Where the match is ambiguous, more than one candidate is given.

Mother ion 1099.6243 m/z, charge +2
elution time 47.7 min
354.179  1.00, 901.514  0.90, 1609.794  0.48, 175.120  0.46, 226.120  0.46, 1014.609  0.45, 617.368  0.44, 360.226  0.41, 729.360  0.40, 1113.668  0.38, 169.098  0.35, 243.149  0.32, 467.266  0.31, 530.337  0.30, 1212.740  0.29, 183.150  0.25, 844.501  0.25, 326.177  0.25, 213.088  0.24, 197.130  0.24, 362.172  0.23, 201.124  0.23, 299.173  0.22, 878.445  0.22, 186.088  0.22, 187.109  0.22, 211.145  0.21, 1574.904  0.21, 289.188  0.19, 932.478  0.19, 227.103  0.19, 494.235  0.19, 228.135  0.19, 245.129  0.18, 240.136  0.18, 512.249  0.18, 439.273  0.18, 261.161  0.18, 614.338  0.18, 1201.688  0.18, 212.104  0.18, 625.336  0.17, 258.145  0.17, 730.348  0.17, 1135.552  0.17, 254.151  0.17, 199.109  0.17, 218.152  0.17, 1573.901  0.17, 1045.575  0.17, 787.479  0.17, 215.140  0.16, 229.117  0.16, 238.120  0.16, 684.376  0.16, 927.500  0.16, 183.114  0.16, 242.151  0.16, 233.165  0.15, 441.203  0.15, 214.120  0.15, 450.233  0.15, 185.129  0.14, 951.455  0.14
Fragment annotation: y2 +AK (218.15), y3 +A (289.19), y4 +A (360.23), y6 +GL (530.34), y7 +S (617.37), y9 +GI (787.48), y10 +G (844.50), y11 +G (901.51), y12 +I (1014.61), y13 +V (1113.67), y14 +V (1212.74), y17 +FDV (1573.90), b6 (512.25), b7 +I (625.34), y2-NH3 (201.12), b3-H2O (238.12), b6-H2O (494.24), a3 (228.14), internal AAA (214.12), internal PAG (226.12), internal GIS-H2O (240.14), internal GLA (242.15), internal GIS (258.15), internal GQI (299.17), internal PAGQ (354.18), internal FDV (362.17), internal PAGQI (467.27), internal PAGQIF (614.34), y17 13C (1574.90)
Rank 1: ASPAGQIFDVVVIGGGISGLAAAK
Confidence: 99%
Stretches of unproven order: A1-Q6, F8-V10, G16-I17, G19-L20, A23-K24

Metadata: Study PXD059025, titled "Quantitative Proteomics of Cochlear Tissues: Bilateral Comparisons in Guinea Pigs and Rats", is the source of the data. Species listed for the study: Rattus norvegicus and Cavia porcellus. Recorded for this sample: run type: fraction series; material: cochlea (whole tissue); health: healthy; extract: SDS-PAGE in-gel trypsin digest; fraction: gel slice 4. Proteolysis: trypsin. Instrument and fragmentation method: Q Exactive, HCD.